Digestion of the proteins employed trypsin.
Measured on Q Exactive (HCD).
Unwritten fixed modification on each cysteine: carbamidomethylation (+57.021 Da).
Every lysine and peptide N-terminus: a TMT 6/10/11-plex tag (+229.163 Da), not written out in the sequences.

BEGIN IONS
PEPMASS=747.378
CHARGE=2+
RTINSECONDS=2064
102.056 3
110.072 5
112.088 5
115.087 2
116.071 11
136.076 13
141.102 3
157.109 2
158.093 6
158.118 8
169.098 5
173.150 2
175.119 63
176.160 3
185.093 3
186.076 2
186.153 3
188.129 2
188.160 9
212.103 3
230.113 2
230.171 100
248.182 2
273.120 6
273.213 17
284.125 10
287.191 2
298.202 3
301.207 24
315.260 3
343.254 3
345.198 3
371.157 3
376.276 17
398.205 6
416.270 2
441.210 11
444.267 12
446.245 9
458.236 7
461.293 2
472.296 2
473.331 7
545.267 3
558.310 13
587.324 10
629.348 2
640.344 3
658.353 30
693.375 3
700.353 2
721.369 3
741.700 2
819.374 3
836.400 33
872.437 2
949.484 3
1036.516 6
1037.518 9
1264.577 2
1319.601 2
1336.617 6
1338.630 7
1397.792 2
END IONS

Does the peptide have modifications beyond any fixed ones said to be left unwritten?
Yes. To be listed: methylation on E2.

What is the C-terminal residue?
R, arginine.

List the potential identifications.
AE(me)NYDISPADR 90%

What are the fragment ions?
immonium R-NH3: 112.088
immonium Y: 136.076
internal PA-CO: 141.102
y1-H2O: 157.109
y1-NH3: 158.093
internal PA: 169.098
y1: 175.119
internal SP: 185.093
cleaved tag: 230.171
y2-NH3: 273.120
a1: 273.213
internal PAD: 284.125
b1: 301.207
internal SPAD: 371.157
a2: 416.270
y4-NH3: 441.210
b2: 444.267
y4: 458.236
y5: 545.267
b3: 558.310
y6-H2O: 640.344
y6: 658.353
a4: 693.375
b4: 721.369
b5-NH3: 819.374
b5: 836.400
b6: 949.484
b7: 1036.516

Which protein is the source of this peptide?
Ubiquitin-like modifier-activating enzyme 1 (Uba1, Q02053), residues 870 to 880.

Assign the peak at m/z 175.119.
Assignment for m/z 175.119: y1, i.e. the last residue (R), charge 1+.